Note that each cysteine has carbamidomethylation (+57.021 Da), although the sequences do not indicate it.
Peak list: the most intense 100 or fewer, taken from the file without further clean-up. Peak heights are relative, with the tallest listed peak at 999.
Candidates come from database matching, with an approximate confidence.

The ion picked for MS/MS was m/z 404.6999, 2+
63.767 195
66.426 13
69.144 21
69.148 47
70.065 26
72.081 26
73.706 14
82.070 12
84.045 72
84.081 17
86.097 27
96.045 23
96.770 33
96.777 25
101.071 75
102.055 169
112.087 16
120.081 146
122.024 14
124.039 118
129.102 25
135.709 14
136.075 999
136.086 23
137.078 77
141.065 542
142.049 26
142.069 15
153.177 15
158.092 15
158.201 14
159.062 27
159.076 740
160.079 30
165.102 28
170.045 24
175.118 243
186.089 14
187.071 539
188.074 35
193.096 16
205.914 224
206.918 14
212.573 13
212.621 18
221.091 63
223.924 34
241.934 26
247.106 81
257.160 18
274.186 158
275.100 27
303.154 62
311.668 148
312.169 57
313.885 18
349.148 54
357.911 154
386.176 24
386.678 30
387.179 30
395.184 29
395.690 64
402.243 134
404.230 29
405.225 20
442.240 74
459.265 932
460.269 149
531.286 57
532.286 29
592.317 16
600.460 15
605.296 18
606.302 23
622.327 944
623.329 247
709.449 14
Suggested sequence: GEYGQVR, 99%
Mods: none
Molecular formula: C34H53N11O12
Precursor error: -2.8 ppm
Explained intensity: 72%
Bond coverage: 5 of 6
Measured neutral mass: 807.385 Da
Peak annotations: immonium V (72.081), immonium E-H2O (84.045), immonium Q (101.071), immonium E (102.055), immonium R-NH3 (112.087), immonium Y (136.075), immonium Y 13C (137.078), y1-NH3 (158.092), a2 (159.076), a2 13C (160.079), y1 (175.118), b2 (187.071), b2 13C (188.074), internal-YG-CO (193.096), internal-YG (221.091), y2-NH3 (257.160), y2 (274.186), y5-NH3²⁺ (303.154), y5²⁺ (311.668), y5²⁺ 13C (312.169), internal-YGQ (349.148), precursor-H2O²⁺ (395.690), y3 (402.243), y4-NH3 (442.240), y4 (459.265), y4 13C (460.269), y5-NH3 (605.296), y5 (622.327), y5 13C (623.329)

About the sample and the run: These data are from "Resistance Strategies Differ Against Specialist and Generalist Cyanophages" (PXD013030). The sample: organism: Synechococcus; treatment: cyanophage infection. Proteins were proteolysed with trypsin. Acquisition: HCD on Q Exactive.